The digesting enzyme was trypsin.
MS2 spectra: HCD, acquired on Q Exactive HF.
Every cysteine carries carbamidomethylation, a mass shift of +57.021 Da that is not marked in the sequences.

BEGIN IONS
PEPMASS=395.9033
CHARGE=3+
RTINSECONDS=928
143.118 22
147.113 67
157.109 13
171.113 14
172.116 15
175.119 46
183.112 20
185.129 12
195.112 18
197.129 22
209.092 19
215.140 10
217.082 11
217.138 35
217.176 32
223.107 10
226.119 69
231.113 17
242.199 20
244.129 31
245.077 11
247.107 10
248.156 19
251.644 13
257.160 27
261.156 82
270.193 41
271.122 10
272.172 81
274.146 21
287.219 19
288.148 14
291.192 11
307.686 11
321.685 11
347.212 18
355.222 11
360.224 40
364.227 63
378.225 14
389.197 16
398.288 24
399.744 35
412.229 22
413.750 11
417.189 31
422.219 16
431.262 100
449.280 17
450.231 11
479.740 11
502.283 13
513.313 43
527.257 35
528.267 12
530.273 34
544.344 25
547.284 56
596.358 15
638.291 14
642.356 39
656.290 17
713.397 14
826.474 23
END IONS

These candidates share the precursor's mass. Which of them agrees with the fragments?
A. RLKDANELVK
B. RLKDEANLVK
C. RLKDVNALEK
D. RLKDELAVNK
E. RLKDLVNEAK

D, sequence RLKDELAVNK.

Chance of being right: 99%
Fragment matches:
431.262	y4+
261.156	y2+
147.113	y1+
513.313	b4+
270.193	b2+
360.224	y3+
642.356	b5+
244.129	y2-NH3+
257.160	b4++
544.344	y5+
398.288	b3+
826.474	b7+
242.199	a2+
248.156	b4-H2O++
378.225	b6++
321.685	b5++